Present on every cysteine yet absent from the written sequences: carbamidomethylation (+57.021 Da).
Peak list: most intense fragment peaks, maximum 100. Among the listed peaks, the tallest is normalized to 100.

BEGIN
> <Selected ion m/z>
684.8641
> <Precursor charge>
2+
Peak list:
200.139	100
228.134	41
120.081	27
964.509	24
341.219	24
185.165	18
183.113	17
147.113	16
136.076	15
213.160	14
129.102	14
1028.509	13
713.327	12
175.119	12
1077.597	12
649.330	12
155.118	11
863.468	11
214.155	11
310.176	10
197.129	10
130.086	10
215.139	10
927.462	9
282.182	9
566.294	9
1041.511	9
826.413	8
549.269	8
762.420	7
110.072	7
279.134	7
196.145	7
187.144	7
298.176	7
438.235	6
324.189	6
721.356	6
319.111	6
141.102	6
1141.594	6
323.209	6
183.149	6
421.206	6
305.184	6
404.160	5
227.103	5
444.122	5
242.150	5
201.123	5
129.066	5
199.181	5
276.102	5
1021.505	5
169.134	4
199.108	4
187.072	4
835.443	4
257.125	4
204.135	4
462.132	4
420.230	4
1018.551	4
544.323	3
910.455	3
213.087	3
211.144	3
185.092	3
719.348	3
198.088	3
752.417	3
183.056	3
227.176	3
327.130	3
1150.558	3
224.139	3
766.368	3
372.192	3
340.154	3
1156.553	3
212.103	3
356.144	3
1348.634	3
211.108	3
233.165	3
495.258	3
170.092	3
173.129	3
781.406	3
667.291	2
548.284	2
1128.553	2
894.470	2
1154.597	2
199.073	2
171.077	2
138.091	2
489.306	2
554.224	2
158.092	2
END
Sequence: NLLTTIM[Oxidation]QQYK (99%)
Molecular formula: C60H101N15O19S
Calculated monoisotopic mass: 1367.7119 Da
Matched intensity: 51%
Bond coverage: 9 of 10
Protein match: (3R)-3-hydroxyacyl-CoA dehydrogenase (LOC118262873, A0A2H1WGJ6)
Species: Spodoptera frugiperda
Observed mass: 1367.714 Da
Fragment assignments: 129.102 -> y1-H2O; 130.086 -> y1-NH3; 136.076 -> Y immonium; 147.113 -> y1; 200.139 -> a2; 211.108 -> b2-NH3; 228.134 -> b2; 310.176 -> y2; 323.209 -> b3-H2O; 324.189 -> b3-NH3; 341.219 -> b3; 404.160 -> M[Oxidation]QQ internal; 421.206 -> y3-NH3; 438.235 -> y3; 548.284 -> y4-H2O; 549.269 -> y4-NH3; 566.294 -> y4; 649.330 -> y5-CH4SO; 713.327 -> y5; 762.420 -> y6-CH4SO; 826.413 -> y6; 863.468 -> y7-CH4SO; 927.462 -> y7; 964.509 -> y8-CH4SO; 1028.509 -> y8; 1077.597 -> y9-CH4SO; 1141.594 -> y9

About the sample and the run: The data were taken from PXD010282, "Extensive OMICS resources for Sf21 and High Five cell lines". Species listed for the study: Spodoptera frugiperda and Trichoplusia ni. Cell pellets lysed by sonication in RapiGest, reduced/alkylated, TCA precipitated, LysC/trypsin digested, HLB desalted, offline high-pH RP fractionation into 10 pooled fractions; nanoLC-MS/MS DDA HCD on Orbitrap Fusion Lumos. Recorded for this sample: strain: Sf21; material: cells; extract: tryptic peptides, high pH reversed-phase prefractionated; method: MaxQuant Andromeda peak list, HCD FTMS. The protein sample was treated with trypsin for digestion. Where isotope peaks gave a fragment's charge, it was converted to its singly charged m/z.